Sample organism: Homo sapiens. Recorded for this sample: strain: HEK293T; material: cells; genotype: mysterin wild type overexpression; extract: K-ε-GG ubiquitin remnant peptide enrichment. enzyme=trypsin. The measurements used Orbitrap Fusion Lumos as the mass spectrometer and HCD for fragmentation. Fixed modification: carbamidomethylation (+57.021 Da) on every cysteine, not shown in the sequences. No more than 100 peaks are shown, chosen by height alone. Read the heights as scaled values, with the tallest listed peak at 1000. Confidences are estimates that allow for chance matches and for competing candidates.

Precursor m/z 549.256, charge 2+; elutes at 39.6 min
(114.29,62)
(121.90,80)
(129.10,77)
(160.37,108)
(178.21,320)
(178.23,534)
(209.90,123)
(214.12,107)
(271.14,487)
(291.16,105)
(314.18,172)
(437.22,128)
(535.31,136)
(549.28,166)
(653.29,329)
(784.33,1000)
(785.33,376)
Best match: AK(gg)MTDFDR
Reliability: 90%
Modified residues: a diglycine remnant of ubiquitin on K2
Chemical formula: C45H72N14O16S
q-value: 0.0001
Organism: Homo sapiens
Fragment annotation: b(2)+ (314.18), y(3)+ (437.22), y(5)+ (653.29), y(6)+ (784.33), y(6)+ iso1 (785.33)